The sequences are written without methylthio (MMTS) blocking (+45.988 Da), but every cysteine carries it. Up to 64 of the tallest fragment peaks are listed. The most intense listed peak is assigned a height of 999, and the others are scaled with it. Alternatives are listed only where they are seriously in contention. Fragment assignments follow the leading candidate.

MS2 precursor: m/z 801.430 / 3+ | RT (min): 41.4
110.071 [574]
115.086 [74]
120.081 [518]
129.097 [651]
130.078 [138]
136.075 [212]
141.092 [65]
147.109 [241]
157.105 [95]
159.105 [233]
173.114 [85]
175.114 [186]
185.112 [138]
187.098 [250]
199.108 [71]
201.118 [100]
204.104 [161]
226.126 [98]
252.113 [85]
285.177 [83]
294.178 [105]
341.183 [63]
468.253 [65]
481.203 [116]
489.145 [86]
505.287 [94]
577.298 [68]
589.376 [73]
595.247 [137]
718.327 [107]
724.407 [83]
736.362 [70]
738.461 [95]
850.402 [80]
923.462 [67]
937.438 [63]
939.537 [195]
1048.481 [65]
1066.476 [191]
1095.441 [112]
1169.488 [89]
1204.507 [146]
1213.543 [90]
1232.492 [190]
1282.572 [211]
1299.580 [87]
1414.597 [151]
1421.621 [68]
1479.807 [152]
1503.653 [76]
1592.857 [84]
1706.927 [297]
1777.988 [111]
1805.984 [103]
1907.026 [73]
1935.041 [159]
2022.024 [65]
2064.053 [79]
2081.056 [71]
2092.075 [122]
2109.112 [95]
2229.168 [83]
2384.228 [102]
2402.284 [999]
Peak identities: 294.178 [y2]; 468.253 [y4]; 939.537 [b8]; 1479.807 [b14]; 1592.857 [b15]; 1706.927 [b17]; 1805.984 [b18]; 1935.041 [b19]; 2022.024 [b20]; 2109.112 [b21]; 736.362 [y7-NH3]; 2229.168 [y22-NH3]; 2092.075 [b21-NH3]; 1777.988 [a18]; 2402.284 [prec]; 120.081 [imm(F)]
Sequences that fit: {"RLSPLTRDPTEAAAIGGVESSFK": "90%"}
Backbone bonds with an ion: 8 of 22 | Order taken from the database: R1-D8, P9-A14, F22-K23

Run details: Sample from Acipenser baerii. Recorded for this sample: material: seminal plasma; treatment: LH-RH injection. Enzyme: trypsin. Spectra were acquired on Orbitrap Exploris 480.